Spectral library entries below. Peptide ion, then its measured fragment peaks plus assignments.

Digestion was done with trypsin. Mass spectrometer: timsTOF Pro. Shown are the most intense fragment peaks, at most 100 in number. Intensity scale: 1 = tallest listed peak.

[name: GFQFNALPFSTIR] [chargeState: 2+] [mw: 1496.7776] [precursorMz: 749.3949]
#质荷比	相对强度	归属
276.133	0.02	internal FQ
305.157	0.01	a3
315.150	0.03
333.152	0.06	b3
372.161	0.03
373.149	0.04
402.178	0.01
430.171	0.02
435.247	0.01
444.185	0.04
446.236	0.02	internal FNAL
456.183	0.01
461.208	0.01	internal QFNA
476.279	0.02	y4
480.221	0.02	b4
484.180	0.02
532.217	0.01
549.242	0.02
557.271	0.01
563.264	0.02
574.295	0.01
577.237	0.07	b5-NH3
594.260	0.03	b5
597.261	0.02
603.255	0.02
620.287	0.03
623.347	0.02	y5
631.320	0.01
633.297	0.01
637.310	0.01	a6
638.347	0.02	y11-H2O²⁺
648.277	0.03	b6-NH3
665.301	0.06	b6
665.351	0.01
702.394	0.02	y6-H2O
703.373	0.03	y6-NH3
716.333	0.01
720.401	1.00	y6
721.358	0.01
733.370	0.02
761.355	0.02	b7-NH3
778.386	0.05	b7
833.486	0.22	y7
833.522	0.01
904.489	0.01
904.524	0.23	y8
1000.546	0.02	y9-H2O
1018.561	0.10	y9
1019.565	0.16
1019.615	0.01
1165.634	0.18	y10
1294.694	0.02
1479.757	0.03
1498.779	0.01
$$$$
Est. probability: 0.99

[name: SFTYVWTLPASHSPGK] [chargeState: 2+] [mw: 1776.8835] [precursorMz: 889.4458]
#质荷比	相对强度	归属
237.120	0.10
301.183	0.11	y3
318.147	0.06	b3-H2O
319.145	0.04
334.136	0.07
336.153	0.12	b3
346.175	0.06
347.172	0.05
380.806	0.03
388.221	0.07	y4
389.219	0.08
411.175	0.04
425.714	0.05
427.202	0.04
440.175	0.04
463.192	0.10
466.232	0.04
471.216	0.12
471.231	0.12
480.218	0.06	internal PASHS
481.209	0.30	b4-H2O
499.209	0.06	b4
499.251	0.03
507.237	0.04
507.259	0.03	y5-H2O
517.385	0.03
532.252	0.06
536.257	0.03
539.247	0.05
542.212	0.05
550.261	0.04	internal TYVW
552.280	0.16
568.280	0.03
571.287	0.06
580.274	0.15	b5-H2O
587.281	0.04
590.811	0.04	y11²⁺
598.284	0.19	b5
608.318	0.04
612.306	0.05	y6
637.309	0.04
639.341	0.06
646.340	0.03
650.299	0.03
663.310	0.04
663.339	0.03
671.330	0.03
681.296	0.09
686.301	0.04
697.325	0.04
699.334	0.03
712.866	0.07	y13-H2O²⁺
722.331	0.04
722.374	0.04
722.872	0.05
740.722	0.03
754.354	0.04
756.378	0.03
763.396	0.04	y14-H2O²⁺
765.419	0.03
767.354	0.03
770.384	0.03
776.393	0.14
780.401	1.00	y8
784.368	0.04	b6
785.359	0.05
793.398	0.03
795.416	0.07
812.402	0.06
840.391	0.04
846.945	0.04
850.390	0.06
867.400	0.03	b7-H2O
867.488	0.03
882.422	0.04
885.401	0.07	b7
891.476	0.03
893.477	0.22	y9
894.550	0.03
900.426	0.05
937.470	0.05
970.493	0.07	a8
976.527	0.03	y10-H2O
977.533	0.04
980.457	0.04
980.484	0.13	b8-H2O
994.525	0.62	y10
998.487	0.03	b8
999.504	0.03
1000.532	0.04
1107.523	0.04
1151.634	0.04
1180.604	0.58	y11
1181.968	0.03
1262.676	0.03	y12-NH3
1279.676	0.17	y12
1391.680	0.03
1543.786	0.32	y14
1555.669	0.03
1759.865	0.23
$$$$
Est. probability: 0.99